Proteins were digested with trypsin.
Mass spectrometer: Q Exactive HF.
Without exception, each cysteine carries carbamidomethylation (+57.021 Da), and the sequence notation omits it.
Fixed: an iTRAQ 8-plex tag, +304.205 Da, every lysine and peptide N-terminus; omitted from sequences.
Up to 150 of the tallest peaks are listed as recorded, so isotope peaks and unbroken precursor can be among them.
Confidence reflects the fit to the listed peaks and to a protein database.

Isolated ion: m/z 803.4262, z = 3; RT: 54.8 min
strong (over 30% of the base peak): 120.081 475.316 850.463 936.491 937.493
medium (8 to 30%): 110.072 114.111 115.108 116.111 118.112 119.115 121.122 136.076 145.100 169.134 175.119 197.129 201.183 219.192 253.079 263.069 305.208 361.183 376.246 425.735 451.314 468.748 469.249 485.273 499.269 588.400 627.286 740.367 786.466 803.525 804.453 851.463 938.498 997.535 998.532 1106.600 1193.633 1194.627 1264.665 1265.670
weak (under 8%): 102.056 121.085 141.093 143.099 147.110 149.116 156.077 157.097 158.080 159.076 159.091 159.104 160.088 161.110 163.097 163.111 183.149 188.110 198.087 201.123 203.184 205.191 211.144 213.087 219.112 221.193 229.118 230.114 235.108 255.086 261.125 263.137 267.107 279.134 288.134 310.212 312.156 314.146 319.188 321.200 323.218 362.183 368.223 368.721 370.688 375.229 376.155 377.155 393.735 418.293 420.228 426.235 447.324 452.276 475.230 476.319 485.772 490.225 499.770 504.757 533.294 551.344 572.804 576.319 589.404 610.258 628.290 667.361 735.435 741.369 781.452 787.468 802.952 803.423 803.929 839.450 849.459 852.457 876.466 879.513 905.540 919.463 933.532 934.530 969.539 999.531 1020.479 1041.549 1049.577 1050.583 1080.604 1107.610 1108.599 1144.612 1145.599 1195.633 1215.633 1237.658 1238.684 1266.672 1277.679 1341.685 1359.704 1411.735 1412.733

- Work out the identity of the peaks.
  y1 at 175.119, y3 at 361.183, y4 at 490.225, y5 at 627.286, y5++ at 314.146, y6 at 740.367, y6++ at 370.688, y7 at 839.450, y7++ at 420.228, y8 at 936.491, y8++ at 468.748, y9 at 1049.577, y10 at 1106.600, y11 at 1193.633, y12 at 1264.665, y13 at 1411.735, b1 at 376.246, b2 at 475.316, b3 at 588.400, b4 at 735.435, b5 at 850.463, b6 at 997.535, b7 at 1144.612, b8 at 1215.633, b10 at 1359.704, y5-NH3 at 610.258, y8-NH3 at 919.463, b5-CH4SO at 786.466, b6-CH4SO at 933.532, b7-CH4SO at 1080.604, b10-H2O at 1341.685, a2 at 447.324, a6 at 969.539, parent+++ at 803.423, internal AS at 159.076, internal PV-CO at 169.134, internal LP-CO at 183.149, internal PV at 197.129, internal LP at 211.144, internal FA at 219.112, internal IM[+15.9949] at 261.125, internal M[+15.9949]D at 263.069, internal HE at 267.107, internal LPV at 310.212, internal IM[+15.9949]D at 376.155, internal PVIHE at 576.319, Imm-E at 102.056, Imm-H at 110.072, reporter ion at 114.111, reporter ion at 115.108, reporter ion at 116.111, reporter ion at 118.112, reporter ion at 119.115, reporter ion at 121.122, y3 13C at 362.183, internal IM[+15.9949]D 13C at 377.155, y8++ 13C at 469.249, b2 13C at 476.319, b3 13C at 589.404, y5 13C at 628.290, y6 13C at 741.369, b5-CH4SO 13C at 787.468, b5 13C at 851.463, b6-CH4SO 13C at 934.530, y8 13C at 937.493, y8 13C2 at 938.498, b6 13C at 998.532, b6 13C2 at 999.531, y9 13C at 1050.583, y10 13C at 1107.610, y11 13C at 1194.627, y11 13C2 at 1195.633, y12 13C at 1265.670, y12 13C2 at 1266.672, y13 13C at 1412.733

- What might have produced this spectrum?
  AVIM[+15.9949]DFFASGLPVIHEGER, 0.99

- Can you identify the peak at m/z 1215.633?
  The ion observed at m/z 1215.633 is b8. It represents the first 8 residues (AVIMDFFA), charge 1+.

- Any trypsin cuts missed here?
  None.